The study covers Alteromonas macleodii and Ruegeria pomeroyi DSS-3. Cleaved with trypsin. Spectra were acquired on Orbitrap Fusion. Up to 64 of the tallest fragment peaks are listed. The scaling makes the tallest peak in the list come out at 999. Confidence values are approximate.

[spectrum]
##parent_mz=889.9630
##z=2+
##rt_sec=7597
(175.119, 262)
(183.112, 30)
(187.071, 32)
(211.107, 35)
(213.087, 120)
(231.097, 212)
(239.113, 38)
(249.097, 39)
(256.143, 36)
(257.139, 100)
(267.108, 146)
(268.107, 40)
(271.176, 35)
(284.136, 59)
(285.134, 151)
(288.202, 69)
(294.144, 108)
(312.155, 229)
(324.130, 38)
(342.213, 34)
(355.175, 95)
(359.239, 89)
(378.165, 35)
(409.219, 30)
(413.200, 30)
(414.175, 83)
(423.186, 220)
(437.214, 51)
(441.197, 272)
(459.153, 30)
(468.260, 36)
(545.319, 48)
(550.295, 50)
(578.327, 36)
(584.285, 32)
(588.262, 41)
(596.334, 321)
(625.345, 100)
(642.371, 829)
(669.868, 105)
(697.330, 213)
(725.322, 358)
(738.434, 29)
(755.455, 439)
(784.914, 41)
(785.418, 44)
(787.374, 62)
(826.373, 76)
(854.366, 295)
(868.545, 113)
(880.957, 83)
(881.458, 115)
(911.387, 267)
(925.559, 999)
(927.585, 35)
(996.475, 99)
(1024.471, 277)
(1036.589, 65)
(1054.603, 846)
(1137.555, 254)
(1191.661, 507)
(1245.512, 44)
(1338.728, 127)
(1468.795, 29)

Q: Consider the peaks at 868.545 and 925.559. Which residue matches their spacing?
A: Peak-to-peak difference 57.014; matches glycine (G), residue mass 57.021.

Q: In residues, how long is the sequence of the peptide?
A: The peptide is 15 residues long.

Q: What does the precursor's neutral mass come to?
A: By the relation M = (m/z − 1.00728) × 2, M is 1777.911 Da.

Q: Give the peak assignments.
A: y(1) at 175.12, a(2) at 183.11, EG internal at 187.07, b(2) at 211.11, TE-H2O internal at 213.09, TE internal at 231.10, HE-CO internal at 239.11, HE-H2O internal at 249.10, PW-CO internal at 256.14, FH-CO internal at 257.14, HE internal at 267.11, y(2)-NH3 at 271.18, PW internal at 284.14, FH internal at 285.13, y(2) at 288.20, b(3)-H2O at 294.14, b(3) at 312.16, HEG internal at 324.13, y(3)-NH3 at 342.21, PWA internal at 355.18, y(3) at 359.24, TEF internal at 378.17, a(4) at 413.20, EFH internal at 414.18, b(4)-H2O at 423.19, HEGI internal at 437.21, b(4) at 441.20, LPWA internal at 468.26, y(4) at 545.32, b(5) at 588.26, y(10)(2+) at 596.33, y(5)-NH3 at 625.35, y(5) at 642.37, y(11)(2+) at 669.87, a(6) at 697.33, b(6) at 725.32, y(6)-NH3 at 738.43, y(6) at 755.46, y(13)(2+) at 784.91, y(13)(2+) M+1 at 785.42, a(7) at 826.37, b(7) at 854.37, y(7) at 868.55, precursor-H2O(2+) at 880.96, precursor-H2O(2+) M+1 at 881.46, b(8) at 911.39, y(8) at 925.56, a(9) at 996.48, b(9) at 1024.47, y(9)-H2O at 1036.59, y(9) at 1054.60, b(10) at 1137.56, y(10) at 1191.66, y(11) at 1338.73

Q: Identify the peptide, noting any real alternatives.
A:
1. [Gln->pyro-Glu]-QVTEFHEGILPWALR - 0.99

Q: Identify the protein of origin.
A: Cobaltochelatase subunit CobS (SPO2853, Q5LPJ5, Ruegeria pomeroyi), residues 119 to 133.

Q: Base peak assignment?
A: Peak at m/z 925.559, assigned y(8): the last 8 residues (GILPWALR), charge 1+.

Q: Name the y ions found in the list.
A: y1, y2, y3, y4, y5, y6, y7, y8, y9, y10, y11 and y13.